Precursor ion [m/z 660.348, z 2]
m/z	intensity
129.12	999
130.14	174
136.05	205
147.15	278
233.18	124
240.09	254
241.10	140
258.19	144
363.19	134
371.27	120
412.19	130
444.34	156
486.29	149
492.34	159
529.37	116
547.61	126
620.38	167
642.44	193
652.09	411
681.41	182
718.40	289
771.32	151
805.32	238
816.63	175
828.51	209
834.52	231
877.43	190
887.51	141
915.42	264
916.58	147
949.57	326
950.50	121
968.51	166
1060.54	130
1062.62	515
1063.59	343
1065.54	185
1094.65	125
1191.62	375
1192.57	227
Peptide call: KELDTIQECIK (99%)
PTMs: none; Elemental formula: C56H98N14O20S; Theoretical neutral mass: 1318.6803 Da; Share of listed intensity explained: 52%; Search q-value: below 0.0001; Organism: Mus musculus; Residues the ladder does not order: T5-I6
Marked peaks: [(147.15, "y_1 +K"), (363.19, "y_3 +CI"), (492.34, "y_4 +E"), (620.38, "y_5 +Q"), (834.52, "y_7 +TI"), (949.57, "y_8 +D"), (1062.62, "y_9 +L"), (1191.62, "y_10 +E"), (258.19, "b_2 +KE"), (371.27, "b_3 +L"), (486.29, "b_4 +D"), (828.51, "b_7 +TIQ"), (1060.54, "b_9 +EC"), (129.12, "y_1-H2O"), (950.50, "y_8 13C"), (1063.59, "y_9 13C"), (1192.57, "y_10 13C")]

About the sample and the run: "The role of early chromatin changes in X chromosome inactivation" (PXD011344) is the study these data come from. Derived from Mus musculus. Sample details: strain: TX1072 female embryonic stem cell line or derived clone; material: embryonic stem cell nuclear extract; extract: anti-FLAG immunoprecipitation, on-bead digest. The sample was digested using trypsin. Mass spectrometer: Orbitrap Fusion. Fragmentation method: HCD. MS2 resolution: low (0.5 m/z tolerance).